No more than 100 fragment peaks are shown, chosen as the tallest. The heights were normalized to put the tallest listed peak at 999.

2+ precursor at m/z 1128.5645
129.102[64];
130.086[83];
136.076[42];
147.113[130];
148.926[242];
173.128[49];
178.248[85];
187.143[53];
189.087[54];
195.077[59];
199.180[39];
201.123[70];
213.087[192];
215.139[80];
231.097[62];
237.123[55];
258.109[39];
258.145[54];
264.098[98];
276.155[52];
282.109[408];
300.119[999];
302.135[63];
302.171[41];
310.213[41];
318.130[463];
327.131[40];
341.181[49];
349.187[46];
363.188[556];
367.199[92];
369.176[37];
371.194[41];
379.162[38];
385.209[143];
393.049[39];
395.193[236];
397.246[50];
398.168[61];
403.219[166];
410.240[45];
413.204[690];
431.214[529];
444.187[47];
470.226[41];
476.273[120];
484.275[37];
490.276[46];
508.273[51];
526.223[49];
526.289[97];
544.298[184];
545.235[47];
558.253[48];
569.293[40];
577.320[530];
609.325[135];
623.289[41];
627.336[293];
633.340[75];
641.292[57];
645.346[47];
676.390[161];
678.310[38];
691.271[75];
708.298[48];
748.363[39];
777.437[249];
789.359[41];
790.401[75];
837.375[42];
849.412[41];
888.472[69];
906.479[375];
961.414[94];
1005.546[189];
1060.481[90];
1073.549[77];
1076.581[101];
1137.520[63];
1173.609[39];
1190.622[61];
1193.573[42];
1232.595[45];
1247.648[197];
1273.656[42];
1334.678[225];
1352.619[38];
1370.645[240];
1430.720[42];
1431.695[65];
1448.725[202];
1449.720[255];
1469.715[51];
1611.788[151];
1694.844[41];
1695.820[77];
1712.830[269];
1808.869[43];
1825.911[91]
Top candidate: [+42.0106]-TSSIITYNSGNAVETVTISEK - 0.85
Formula: C96H158N24O38; Backbone bonds with an ion: 19 of 20; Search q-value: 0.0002; Precursor neutral mass: 2255.114 Da; Order not fixed by the main ion series: T1-S2
What each peak is: 129.102 is y1-H2O, 130.086 is y1-NH3, 136.076 is immonium Y, 147.113 is y1, 173.128 is int(SI-CO), 187.143 is int(IT-CO), 201.123 is int(SI), 213.087 is b2-H2O, 215.139 is int(IT), 231.097 is b2, 258.145 is y2-H2O, 276.155 is y2, 300.119 is b3-H2O, 302.171 is int(TVT), 318.130 is b3, 363.188 is y3, 379.162 is int(TYN), 403.219 is a4, 413.204 is b4-H2O, 431.214 is b4, 476.273 is y4, 526.289 is b5-H2O, 544.298 is b5, 577.320 is y5, 627.336 is b6-H2O, 645.346 is b6, 676.390 is y6, 777.437 is y7, 790.401 is b7-H2O, 888.472 is y8-H2O, 906.479 is y8, 1005.546 is y9, 1076.581 is y10, 1173.609 is y11-NH3, 1190.622 is y11, 1247.648 is y12, 1334.678 is y13, 1430.720 is y14-H2O, 1431.695 is y14-NH3, 1448.725 is y14, 1449.720 is y14 13C, 1611.788 is y15, 1695.820 is y16-NH3, 1712.830 is y16, 1825.911 is y17

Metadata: The sample was taken from Prevotella intermedia ATCC 25611 = DSM 20706. Recorded for this sample: strain: ATCC 25611. Proteins were digested with trypsin. The spectra were recorded on Orbitrap Fusion Lumos.